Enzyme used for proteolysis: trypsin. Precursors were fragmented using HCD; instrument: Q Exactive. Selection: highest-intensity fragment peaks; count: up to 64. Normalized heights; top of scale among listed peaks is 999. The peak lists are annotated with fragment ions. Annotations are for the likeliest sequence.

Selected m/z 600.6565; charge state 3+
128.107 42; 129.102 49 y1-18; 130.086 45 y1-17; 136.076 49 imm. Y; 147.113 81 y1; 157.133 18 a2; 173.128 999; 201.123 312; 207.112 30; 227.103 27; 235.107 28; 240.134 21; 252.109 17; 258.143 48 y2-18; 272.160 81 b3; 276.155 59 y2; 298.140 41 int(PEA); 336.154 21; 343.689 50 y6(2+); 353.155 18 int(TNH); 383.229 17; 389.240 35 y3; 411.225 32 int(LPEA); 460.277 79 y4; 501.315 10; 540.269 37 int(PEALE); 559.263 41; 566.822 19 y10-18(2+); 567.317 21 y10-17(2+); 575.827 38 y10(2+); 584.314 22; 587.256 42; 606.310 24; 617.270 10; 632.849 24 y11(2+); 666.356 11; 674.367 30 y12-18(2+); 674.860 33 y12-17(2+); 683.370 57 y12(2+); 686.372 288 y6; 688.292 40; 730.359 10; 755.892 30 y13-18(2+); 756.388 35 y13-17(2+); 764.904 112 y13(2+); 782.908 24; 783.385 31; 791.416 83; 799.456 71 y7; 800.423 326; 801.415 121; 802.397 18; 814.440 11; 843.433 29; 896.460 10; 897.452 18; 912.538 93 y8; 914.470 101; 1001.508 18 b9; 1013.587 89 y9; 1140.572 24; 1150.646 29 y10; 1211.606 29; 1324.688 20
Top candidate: ALSYTNHTLLPEALEK [almost certain]
Formula: C81H130N20O26
Mass error: +0.6 ppm
Backbone bonds with an ion: 12 of 15
Precursor neutral mass: 1798.948 Da
Order taken from the database: A1-S3, P11-E12